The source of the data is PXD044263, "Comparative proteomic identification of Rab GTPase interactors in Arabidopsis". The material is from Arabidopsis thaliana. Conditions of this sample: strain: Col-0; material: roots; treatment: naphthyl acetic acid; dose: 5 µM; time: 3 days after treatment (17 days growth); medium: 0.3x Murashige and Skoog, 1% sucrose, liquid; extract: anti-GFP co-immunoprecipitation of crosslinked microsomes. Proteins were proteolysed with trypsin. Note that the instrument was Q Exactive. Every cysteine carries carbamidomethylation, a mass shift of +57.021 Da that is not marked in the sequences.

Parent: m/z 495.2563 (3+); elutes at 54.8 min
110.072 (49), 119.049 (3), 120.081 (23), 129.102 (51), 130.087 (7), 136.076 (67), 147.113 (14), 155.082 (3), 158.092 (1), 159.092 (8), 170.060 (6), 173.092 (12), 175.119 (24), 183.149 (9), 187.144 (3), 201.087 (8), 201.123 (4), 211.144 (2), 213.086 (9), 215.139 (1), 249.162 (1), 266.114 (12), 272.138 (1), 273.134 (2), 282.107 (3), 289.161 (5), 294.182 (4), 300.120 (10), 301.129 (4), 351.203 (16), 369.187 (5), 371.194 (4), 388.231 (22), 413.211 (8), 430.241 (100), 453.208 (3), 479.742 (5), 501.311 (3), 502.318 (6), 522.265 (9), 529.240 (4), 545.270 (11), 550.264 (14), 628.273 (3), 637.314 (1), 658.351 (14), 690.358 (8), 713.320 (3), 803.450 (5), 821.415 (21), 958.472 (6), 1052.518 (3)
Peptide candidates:
* LPDSLHYIDPTGR, firm
Theoretical neutral mass: 1482.7467 Da
Share of listed intensity explained: 60%
Cleavages seen: 8 of 12
Neutral mass: 1482.747 Da
Residues the ladder does not order: L1-P2, D3-S4, P10-G12
Peak identities: y1 (175.12), y4 (430.24), y5 (545.27), y5++ (273.13), y6 (658.35), y7 (821.42), y8 (958.47), y8++ (479.74), y11++ (637.31), b2 (211.14), b4 (413.21), y1-NH3 (158.09), a2 (183.15), SL internal (201.12), PD internal (213.09), PDS-H2O internal (282.11), PDS internal (300.12), HY internal (301.13), DSLH internal (453.21), HYID internal (529.24), PDSLH internal (550.26), immonium H (110.07), immonium Y (136.08)